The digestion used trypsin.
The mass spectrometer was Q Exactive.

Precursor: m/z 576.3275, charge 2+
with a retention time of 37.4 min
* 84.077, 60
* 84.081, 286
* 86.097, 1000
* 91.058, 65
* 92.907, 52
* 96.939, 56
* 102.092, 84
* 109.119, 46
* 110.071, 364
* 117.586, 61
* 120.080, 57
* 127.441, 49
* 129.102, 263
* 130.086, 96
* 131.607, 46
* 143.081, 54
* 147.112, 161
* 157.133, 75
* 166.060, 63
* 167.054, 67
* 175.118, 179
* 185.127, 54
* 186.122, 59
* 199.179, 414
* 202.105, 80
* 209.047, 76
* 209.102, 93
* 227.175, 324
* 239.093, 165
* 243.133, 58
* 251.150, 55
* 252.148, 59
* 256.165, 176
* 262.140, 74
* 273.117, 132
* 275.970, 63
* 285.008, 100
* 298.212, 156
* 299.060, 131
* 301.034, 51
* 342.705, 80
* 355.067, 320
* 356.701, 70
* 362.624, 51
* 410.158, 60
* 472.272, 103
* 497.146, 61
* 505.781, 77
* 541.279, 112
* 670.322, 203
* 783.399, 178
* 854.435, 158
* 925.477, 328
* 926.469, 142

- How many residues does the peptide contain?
  Length: 11 residues.

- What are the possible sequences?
  - ILAAIESAAHR: secure, 99%

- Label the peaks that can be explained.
  175.118 y1 | 541.279 y5 | 670.322 y6 | 783.399 y7 | 854.435 y8 | 925.477 y9 | 227.175 b2 | 298.212 b3 | 262.140 y5-H2O(2+) | 199.179 a2 | 143.081 internal AA | 157.133 internal LA-CO | 185.127 internal LA | 209.102 internal AH | 243.133 internal IE | 256.165 internal LAA | 86.097 Imm-L/I | 110.071 Imm-H

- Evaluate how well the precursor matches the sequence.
  Expected m/z 576.3302; deviation -4.7 ppm.

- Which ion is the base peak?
  What appears at m/z 86.097 is Imm-L/I, namely the immonium ion of leucine or isoleucine.

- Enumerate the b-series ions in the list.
  b2 and b3.